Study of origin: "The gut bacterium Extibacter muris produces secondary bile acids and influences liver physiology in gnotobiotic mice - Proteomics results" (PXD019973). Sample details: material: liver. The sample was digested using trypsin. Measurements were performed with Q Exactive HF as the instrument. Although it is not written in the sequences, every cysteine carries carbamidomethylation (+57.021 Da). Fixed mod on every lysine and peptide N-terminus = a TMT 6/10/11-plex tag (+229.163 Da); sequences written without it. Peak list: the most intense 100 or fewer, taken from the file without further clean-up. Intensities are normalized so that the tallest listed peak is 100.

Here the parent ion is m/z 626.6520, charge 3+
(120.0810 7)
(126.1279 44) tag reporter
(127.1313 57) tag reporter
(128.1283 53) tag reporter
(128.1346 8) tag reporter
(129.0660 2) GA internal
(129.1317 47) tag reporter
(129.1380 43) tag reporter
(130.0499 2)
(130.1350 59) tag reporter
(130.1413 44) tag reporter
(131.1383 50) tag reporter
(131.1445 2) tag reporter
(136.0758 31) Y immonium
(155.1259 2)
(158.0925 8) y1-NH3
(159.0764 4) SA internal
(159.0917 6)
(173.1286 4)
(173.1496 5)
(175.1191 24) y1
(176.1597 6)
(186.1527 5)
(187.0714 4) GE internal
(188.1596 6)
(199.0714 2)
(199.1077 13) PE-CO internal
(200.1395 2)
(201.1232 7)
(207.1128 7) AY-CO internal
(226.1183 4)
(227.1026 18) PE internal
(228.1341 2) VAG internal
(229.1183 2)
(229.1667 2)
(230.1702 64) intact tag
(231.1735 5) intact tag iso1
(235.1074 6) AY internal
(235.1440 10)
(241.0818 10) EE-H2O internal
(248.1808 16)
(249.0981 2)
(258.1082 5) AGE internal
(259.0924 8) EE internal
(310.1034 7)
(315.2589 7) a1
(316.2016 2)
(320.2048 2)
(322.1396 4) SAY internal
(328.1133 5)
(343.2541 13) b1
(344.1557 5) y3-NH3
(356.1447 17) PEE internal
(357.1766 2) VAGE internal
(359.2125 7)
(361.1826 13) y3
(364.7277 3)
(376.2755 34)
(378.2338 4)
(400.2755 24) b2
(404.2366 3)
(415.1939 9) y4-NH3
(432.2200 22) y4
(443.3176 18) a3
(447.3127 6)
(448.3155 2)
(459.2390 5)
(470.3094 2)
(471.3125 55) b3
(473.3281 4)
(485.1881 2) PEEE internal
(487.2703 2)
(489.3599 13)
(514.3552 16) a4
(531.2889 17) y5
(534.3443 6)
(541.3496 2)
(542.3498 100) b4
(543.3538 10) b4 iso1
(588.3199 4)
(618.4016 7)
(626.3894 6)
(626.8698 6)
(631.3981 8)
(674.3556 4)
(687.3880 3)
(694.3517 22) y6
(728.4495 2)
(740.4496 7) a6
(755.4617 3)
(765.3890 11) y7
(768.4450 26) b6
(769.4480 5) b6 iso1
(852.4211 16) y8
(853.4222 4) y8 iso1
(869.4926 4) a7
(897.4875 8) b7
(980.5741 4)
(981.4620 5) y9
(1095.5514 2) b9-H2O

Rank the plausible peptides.
LGAAPEEESAYVAGER [99%]
Another precursor seems to contribute: GEATVSFDDPPSAK/3 at m/z 627.00, with 376.28 (y1) | 447.31 (y2) | 487.27 (b3) | 534.34 (y3) | 588.32 (b4) | 631.40 (y4) | 687.39 (b5) | 728.45 (y5)